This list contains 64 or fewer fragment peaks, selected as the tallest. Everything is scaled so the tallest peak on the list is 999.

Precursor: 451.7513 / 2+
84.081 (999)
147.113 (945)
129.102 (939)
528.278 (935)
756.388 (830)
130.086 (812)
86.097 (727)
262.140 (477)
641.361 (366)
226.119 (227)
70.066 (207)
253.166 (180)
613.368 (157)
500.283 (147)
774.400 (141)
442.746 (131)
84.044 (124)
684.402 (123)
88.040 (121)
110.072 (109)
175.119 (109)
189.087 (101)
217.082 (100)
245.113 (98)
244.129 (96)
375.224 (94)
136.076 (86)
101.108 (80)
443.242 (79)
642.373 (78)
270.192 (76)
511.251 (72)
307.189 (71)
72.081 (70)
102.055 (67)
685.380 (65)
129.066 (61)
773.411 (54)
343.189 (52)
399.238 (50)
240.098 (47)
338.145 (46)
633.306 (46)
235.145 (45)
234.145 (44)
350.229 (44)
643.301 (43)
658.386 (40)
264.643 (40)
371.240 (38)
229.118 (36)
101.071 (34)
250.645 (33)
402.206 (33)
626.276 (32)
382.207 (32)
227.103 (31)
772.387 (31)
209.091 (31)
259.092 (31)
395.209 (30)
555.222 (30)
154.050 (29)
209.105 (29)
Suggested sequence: IREEIDK (0.99)
Mods: none; Calculated mass: 901.4869 Da; Precursor mass error: +1.3 ppm; Cleavages seen: 6 of 6; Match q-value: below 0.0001; Observed mass: 901.488 Da
What each peak is:
84.081 (999) <immonium K-NH3>
147.113 (945) <y1>
129.102 (939) <y1-H2O>
528.278 (935) <b4>
756.388 (830) <b6>
130.086 (812) <y1-NH3>
86.097 (727) <immonium L/I>
262.140 (477) <y2>
641.361 (366) <b5>
226.119 (227) <n/a>
70.066 (207) <n/a>
253.166 (180) <b2-NH3>
613.368 (157) <a5>
500.283 (147) <a4>
774.400 (141) <n/a>
442.746 (131) <precursor-H2O²⁺>
84.044 (124) <immonium E-H2O>
684.402 (123) <n/a>
88.040 (121) <immonium D>
110.072 (109) <n/a>
175.119 (109) <n/a>
189.087 (101) <n/a>
217.082 (100) <n/a>
245.113 (98) <y2-NH3>
244.129 (96) <y2-H2O>
375.224 (94) <y3>
136.076 (86) <n/a>
101.108 (80) <immonium K>
443.242 (79) <precursor-NH3²⁺>
642.373 (78) <n/a>
270.192 (76) <b2>
511.251 (72) <b4-NH3>
307.189 (71) <n/a>
72.081 (70) <n/a>
102.055 (67) <immonium E>
685.380 (65) <n/a>
129.066 (61) <n/a>
773.411 (54) <n/a>
343.189 (52) <n/a>
399.238 (50) <b3>
240.098 (47) <n/a>
338.145 (46) <n/a>
633.306 (46) <y5>
235.145 (45) <n/a>
234.145 (44) <n/a>
350.229 (44) <n/a>
643.301 (43) <n/a>
658.386 (40) <n/a>
264.643 (40) <b4²⁺>
371.240 (38) <a3>
229.118 (36) <internal ID>
101.071 (34) <n/a>
250.645 (33) <n/a>
402.206 (33) <n/a>
626.276 (32) <n/a>
382.207 (32) <b3-NH3>
227.103 (31) <n/a>
772.387 (31) <y6-NH3>
209.091 (31) <n/a>
259.092 (31) <internal EE>
395.209 (30) <y6²⁺>
555.222 (30) <n/a>
154.050 (29) <n/a>
209.105 (29) <n/a>

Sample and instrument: organism=Mus musculus. Sample details: material: whole brain; genotype: microglia-specific Grb2 knockout (Cx3cr1-Cre Grb2 fl/fl); health: hydrocephalus. Protein cleavage by trypsin. Spectra were recorded on Q Exactive Plus using HCD fragmentation.